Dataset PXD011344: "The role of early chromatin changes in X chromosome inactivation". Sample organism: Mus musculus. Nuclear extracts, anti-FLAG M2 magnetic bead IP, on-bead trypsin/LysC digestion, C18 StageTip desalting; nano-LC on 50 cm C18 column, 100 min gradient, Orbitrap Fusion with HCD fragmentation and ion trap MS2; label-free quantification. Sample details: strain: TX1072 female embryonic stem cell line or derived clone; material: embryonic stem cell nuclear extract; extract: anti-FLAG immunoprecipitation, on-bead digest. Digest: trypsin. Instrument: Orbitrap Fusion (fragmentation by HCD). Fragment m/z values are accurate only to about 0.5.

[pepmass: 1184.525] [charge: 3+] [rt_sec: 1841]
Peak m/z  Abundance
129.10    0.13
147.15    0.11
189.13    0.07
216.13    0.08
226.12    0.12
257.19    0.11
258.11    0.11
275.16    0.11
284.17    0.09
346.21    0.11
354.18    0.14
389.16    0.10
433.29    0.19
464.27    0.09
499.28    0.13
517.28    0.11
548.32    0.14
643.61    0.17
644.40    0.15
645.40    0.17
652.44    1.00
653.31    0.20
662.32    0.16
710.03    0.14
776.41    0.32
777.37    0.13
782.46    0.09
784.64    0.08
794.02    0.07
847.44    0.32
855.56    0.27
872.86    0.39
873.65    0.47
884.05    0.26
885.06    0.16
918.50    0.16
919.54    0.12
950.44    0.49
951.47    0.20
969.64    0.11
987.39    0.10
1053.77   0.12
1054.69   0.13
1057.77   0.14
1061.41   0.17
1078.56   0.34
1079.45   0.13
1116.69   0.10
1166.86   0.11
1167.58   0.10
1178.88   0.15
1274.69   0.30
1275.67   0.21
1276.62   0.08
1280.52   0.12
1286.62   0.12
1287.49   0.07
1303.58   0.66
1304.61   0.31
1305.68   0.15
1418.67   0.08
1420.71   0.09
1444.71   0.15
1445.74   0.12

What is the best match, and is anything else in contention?
TSLSQKPLNNNSEGDAEGFGSDPQQCANNDSAQK [very high]

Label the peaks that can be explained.
ion	m/z
y1	147.15
y2	275.16
y3	346.21
y4	433.29
y5	548.32
y6	662.32
y7	776.41
y8	847.44
y9	950.44
y10	1078.56
y12	1303.58
y12(2+)	652.44
y13	1418.67
y13(2+)	710.03
y17(2+)	884.05
b2	189.13
b4	389.16
b5	517.28
b6	645.40
b8	855.56
b9	969.64
y1-H2O	129.10
y2-H2O	257.19
y12-NH3	1286.62
b3-H2O	284.17
b5-H2O	499.28
b15-H2O(2+)	784.64
parent-H2O(3+)	1178.88
y7+i	777.37
y9+i	951.47
y10+i	1079.45
y12-NH3+i	1287.49
y12+i	1304.61

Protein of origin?
Inactive tyrosine-protein kinase PEAK1 (Peak1, Q69Z38), residues 109 to 142.

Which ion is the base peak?
It is y12(2+) at m/z 652.44: the last 12 residues (PQQCANNDSAQK), charge 2+.